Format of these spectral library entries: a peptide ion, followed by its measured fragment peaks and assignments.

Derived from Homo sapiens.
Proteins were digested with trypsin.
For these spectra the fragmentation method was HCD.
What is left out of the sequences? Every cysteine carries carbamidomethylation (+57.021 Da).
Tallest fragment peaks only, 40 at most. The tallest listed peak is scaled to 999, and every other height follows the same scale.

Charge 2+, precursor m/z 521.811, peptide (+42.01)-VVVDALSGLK
114.091  501 [a1]
120.081  161
128.107  287
129.102  316 [y1-H2O]
130.086  136 [y1-NH3]
136.075  220
142.086  231 [b1]
147.112  352 [y1]
156.102  46
171.149  581 [int(VV-CO)]
199.144  156 [int(VV)]
215.139  154
216.133  67
234.145  299
237.122  53
241.154  648 [b2]
243.134  137
260.197  122 [y2]
265.117  64
286.139  146 [int(VDA)]
300.156  50 [int(DAL)]
314.171  125 [int(VVD)]
317.217  190 [y3]
329.182  47 [int(ALSG)]
340.221  61 [b3]
376.150  56
381.212  291
404.249  393 [y4]
444.207  51
517.334  119 [y5]
544.274  138
560.315  57
588.371  309 [y6]
645.321  203
703.274  47
703.394  999 [y7]
756.354  128
774.355  188
802.464  548 [y8]
901.528  147 [y9]
Confidence in the match: secure

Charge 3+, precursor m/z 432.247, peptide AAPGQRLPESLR
115.087  145 [a2]
127.087  27 [int(PG-CO)]
143.082  75 [b2]
155.082  36 [int(PG)]
158.093  33 [y1-NH3]
175.120  147 [y1]
208.954  23
210.951  21
220.125  67
227.104  18 [int(PE)]
262.670  132
276.667  64
288.204  18 [y2]
301.170  49 [y5++]
342.191  37 [int(GQR)]
375.236  179 [y3]
378.884  29
384.889  460 [y10+++]
389.715  23
422.216  39
435.764  27 [y7++]
439.245  46 [int(PGQR)]
455.275  25 [int(GQRL)]
490.784  29 [y8-H2O++]
491.282  34 [y8-NH3++]
499.792  155 [y8++]
504.280  57 [y4]
510.785  46
519.299  30 [y9-H2O++]
519.793  47 [y9-NH3++]
528.303  999 [y9++]
552.327  40 [int(PGQRL)]
568.316  59 [y10-NH3++]
576.830  437 [y10++]
601.332  197 [y5]
681.370  45
714.416  53 [y6]
778.420  33
853.490  29 [y7-NH3]
950.551  19
Confidence in the match: secure

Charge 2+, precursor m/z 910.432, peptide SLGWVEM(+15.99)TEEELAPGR
132.081  16
159.092  70 [imm(W)]
173.128  33 [a2]
175.119  77 [y1]
201.123  24 [b2]
216.113  35 [int(GW-CO)]
232.140  26 [y2]
244.108  51 [int(GW)]
258.145  18 [b3]
312.165  24 [y3-NH3]
329.193  999 [y3]
400.230  333 [y4]
409.186  21
416.229  80 [a4]
426.212  36 [b4-H2O]
444.224  73 [b4]
513.316  75 [y5]
515.297  26 [a5]
525.282  35 [b5-H2O]
543.292  52 [b5]
642.356  46 [y6]
771.397  54 [y7]
900.435  43 [y8]
901.452  23
902.417  17
1001.493  74 [y9]
1049.457  16 [b9]
1148.524  53 [y10]
1213.574  37 [y11-CH4SO]
1259.554  23 [y11-H2O]
1261.567  21
1277.565  116 [y11]
1289.551  14
1291.549  25
1376.637  82 [y12]
1378.634  20
1402.623  16 [b12-H2O]
1403.622  16 [b12-H2O 13C]
1473.664  36 [b13-H2O]
1491.673  45 [b13]
Confidence in the match: secure

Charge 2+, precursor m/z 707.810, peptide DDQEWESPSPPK
101.071  255 [imm(Q)]
102.055  47 [imm(E)]
110.071  61
129.103  66 [y1-H2O]
136.076  108
147.113  103 [y1]
159.091  126 [imm(W)]
185.056  145
203.066  158 [a2]
230.113  64 [int(QE-CO)]
231.061  285 [b2]
240.097  63 [int(QE-H2O)]
241.081  113
244.093  70 [int(DQ)]
244.165  220 [y2]
248.088  167
258.109  210 [int(QE)]
316.129  74 [int(EW)]
323.206  57 [y3-H2O]
341.109  88 [b3-H2O]
341.218  999 [y3]
356.107  48
359.119  318 [b3]
427.159  65
428.251  96 [y4]
470.151  49 [b4-H2O]
471.137  66 [b4-NH3]
488.162  343 [b4]
525.302  344 [y5]
583.777  171 [y10-H2O++]
612.335  618 [y6]
674.244  64 [b5]
689.332  47
723.371  81 [y7-H2O]
741.379  577 [y7]
803.280  55 [b6]
927.457  784 [y8]
1038.485  61 [y9-H2O]
1056.502  391 [y9]
1167.529  66 [y10-NH3]
Confidence in the match: secure

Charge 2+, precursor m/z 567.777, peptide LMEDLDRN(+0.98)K
104.053  83 [imm(M)]
129.102  99 [y1-H2O]
130.086  44 [y1-NH3]
147.113  123 [y1]
169.133  949
175.119  39
197.129  39
217.137  999 [a2]
233.095  43 [int(ME-CO)]
244.129  42 [y2-H2O]
245.132  314 [b2]
261.091  64 [int(ME)]
262.140  62 [y2]
272.135  53 [int(DR)]
318.921  38
374.174  43 [b3]
376.117  53 [int(MED)]
418.241  206 [y3]
436.709  145 [y7-H2O++]
445.714  151 [y7++]
489.203  45 [b4]
500.249  55 [int(DLDR)]
511.235  469 [y8++]
518.256  47
530.890  151
533.268  108 [y4]
548.902  392
615.271  62
629.286  65
646.352  279 [y5]
647.302  64
744.315  177
761.379  353 [y6]
762.347  67
778.344  39
872.411  201 [y7-H2O]
875.355  43
890.421  971 [y7]
988.443  59 [b8]
1021.461  266 [y8]
Confidence in the match: secure

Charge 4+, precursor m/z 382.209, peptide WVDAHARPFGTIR
110.073  272 [imm(H)]
115.056  40
117.059  32
120.082  50 [imm(F)]
130.067  82
132.083  302
142.067  29
144.083  147
159.094  285 [imm(W)]
169.100  45
170.062  999
175.121  171 [y1]
181.110  53 [int(AH-CO)]
187.110  39 [int(VD-CO)]
192.079  41
201.126  28
209.107  82 [int(AH)]
211.122  78
215.105  57 [int(VD)]
228.148  30 [int(AR)]
241.136  38
250.991  32
258.164  28 [a2]
288.206  74 [y2]
296.141  34 [b5-H2O++]
345.706  27 [y6++]
352.205  53 [y9+++]
366.149  30
384.160  49
389.255  39 [y3]
395.209  39
423.757  29 [y7++]
446.278  114 [y4]
459.275  282 [y8++]
527.807  95 [y9++]
563.327  120 [y10++]
593.347  41 [y5]
620.839  128 [y11++]
690.402  173 [y6]
900.519  36 [y8-NH3]
Confidence in the match: secure